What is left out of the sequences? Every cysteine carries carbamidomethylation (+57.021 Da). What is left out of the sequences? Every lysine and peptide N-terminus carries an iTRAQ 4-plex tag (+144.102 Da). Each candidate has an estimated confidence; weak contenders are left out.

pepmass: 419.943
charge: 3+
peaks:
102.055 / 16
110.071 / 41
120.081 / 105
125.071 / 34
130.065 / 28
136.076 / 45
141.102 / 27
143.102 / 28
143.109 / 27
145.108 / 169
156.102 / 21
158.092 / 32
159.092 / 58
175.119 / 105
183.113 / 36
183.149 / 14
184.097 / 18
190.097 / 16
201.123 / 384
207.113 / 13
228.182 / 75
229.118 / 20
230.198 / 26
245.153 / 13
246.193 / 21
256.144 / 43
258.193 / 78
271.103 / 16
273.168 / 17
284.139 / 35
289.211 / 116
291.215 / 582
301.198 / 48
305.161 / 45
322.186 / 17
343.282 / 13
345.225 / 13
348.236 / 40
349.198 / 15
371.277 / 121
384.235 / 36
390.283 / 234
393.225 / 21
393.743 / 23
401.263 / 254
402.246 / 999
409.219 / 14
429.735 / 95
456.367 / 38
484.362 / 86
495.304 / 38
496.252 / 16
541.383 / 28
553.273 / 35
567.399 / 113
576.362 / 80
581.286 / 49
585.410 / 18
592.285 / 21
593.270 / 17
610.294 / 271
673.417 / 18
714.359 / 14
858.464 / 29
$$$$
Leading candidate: LLLTPWVK
Conf.: 99%
PTMs: only the fixed ones
Chemical formula: C57[13C]6H104N12[15N]2O12
Matched intensity: 32%
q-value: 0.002
From protein: Eukaryotic translation initiation factor 3 subunit A (Eif3a, P23116)
Location: 144-151
Species: Mus musculus
Neutral mass: 1256.807 Da
Order taken from the database: none
Fragment matches: intact tag (145.108), immonium W (159.092), a1 (230.198), b1 (258.193), y1 (291.215), a2 (343.282), b2 (371.277), y2 (390.283), a3 (456.367), b3 (484.362), b4-H2O (567.399), y3 (576.362), b4 (585.410), y4 (673.417)

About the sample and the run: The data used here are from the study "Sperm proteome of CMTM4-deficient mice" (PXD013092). The analysed material came from Mus musculus. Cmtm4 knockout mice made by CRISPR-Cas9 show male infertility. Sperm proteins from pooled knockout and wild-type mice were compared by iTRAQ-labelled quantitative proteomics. enzyme=trypsin. The peptides were measured on Q Exactive.